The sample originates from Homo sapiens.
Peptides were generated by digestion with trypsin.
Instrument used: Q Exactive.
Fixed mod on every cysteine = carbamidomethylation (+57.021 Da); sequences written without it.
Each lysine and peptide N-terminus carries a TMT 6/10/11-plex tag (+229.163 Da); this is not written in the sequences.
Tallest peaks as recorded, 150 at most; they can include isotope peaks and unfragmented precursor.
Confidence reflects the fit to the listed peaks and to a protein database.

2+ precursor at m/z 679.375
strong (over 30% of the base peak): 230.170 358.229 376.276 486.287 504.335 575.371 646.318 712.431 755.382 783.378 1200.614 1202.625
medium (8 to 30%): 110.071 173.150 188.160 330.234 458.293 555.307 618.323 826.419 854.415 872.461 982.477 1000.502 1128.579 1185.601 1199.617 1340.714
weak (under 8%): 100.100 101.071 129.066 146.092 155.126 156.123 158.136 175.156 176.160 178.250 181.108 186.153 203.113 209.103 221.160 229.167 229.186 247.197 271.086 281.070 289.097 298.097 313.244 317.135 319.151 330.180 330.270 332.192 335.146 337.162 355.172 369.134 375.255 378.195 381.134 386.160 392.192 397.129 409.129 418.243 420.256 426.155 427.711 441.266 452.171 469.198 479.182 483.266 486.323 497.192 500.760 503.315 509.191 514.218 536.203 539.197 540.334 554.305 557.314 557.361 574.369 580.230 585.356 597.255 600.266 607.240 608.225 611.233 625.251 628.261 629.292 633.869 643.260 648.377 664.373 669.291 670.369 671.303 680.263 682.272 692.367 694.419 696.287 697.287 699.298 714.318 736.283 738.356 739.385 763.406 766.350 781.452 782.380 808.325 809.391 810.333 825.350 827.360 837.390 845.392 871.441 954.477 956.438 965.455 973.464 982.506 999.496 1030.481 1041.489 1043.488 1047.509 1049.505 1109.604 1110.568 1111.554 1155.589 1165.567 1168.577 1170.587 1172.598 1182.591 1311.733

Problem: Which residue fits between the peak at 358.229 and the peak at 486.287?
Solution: The gap equals 128.058 and corresponds to glutamine (Q), which has a residue mass of 128.059.

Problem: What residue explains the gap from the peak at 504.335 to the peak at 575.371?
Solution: It works out to 71.036, which fits alanine (A) (residue mass 71.037).

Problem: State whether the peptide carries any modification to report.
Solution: No, nothing to report.

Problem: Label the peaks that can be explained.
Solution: imm. Q 101.071, imm. H 110.071, internal HA-CO 181.108, internal HA 209.103, intact tag 230.170, internal QC 289.097, internal CH 298.097, a(1) 330.234, internal HAQ 337.162, b(1) 358.229, internal CHA 369.134, y(1) 376.276, b(4) 2+ 392.192, internal QCH 426.155, b(5) 2+ 427.711, a(2) 458.293, b(2) 486.287, y(2)-H2O 486.323, internal QCHA 497.192, y(6) 2+ 500.760, y(2) 504.335, y(3)-H2O 557.361, y(3) 575.371, a(3) 618.323, b(3)-NH3 629.292, b(3) 646.318, precursor-H2O 2+ 670.369, y(4)-H2O 694.419, y(4) 712.431, a(4) 755.382, b(4)-NH3 766.350, b(4) 783.378, a(5) 826.419, b(5)-NH3 837.390, b(5) 854.415, y(5) 872.461, a(6) 954.477, b(6)-NH3 965.455, b(6) 982.477

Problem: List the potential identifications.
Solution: QQCHAQK - 99%